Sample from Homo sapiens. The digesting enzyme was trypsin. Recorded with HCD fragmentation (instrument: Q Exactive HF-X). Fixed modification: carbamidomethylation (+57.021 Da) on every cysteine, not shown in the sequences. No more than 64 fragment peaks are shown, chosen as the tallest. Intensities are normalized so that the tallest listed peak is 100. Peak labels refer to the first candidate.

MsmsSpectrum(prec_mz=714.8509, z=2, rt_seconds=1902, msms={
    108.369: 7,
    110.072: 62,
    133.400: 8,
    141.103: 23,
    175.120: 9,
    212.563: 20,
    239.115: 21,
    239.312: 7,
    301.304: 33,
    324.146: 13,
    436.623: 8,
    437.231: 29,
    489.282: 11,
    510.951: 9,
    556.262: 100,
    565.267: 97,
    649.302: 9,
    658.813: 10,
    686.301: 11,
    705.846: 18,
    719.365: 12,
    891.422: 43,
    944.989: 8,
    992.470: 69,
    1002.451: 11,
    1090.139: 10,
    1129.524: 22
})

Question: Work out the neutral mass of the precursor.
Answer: 1427.687 Da, which is the difference m/z − 1.00728 multiplied by 2.

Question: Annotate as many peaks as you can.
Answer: 110.07 imm(H); 175.12 y1; 239.12 internal HT; 324.15 internal WH; 437.23 b3; 489.28 y4; 556.26 y10-H2O++; 565.27 y10++; 649.30 y11-H2O++; 705.85 parent-H2O++; 719.37 y6; 891.42 y8; 992.47 y9; 1129.52 y10

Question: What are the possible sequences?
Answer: LWHTGDTESQVR - 99%

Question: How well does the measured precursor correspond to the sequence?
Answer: m/z calculated: 714.8469. Resulting error: +5.5 ppm.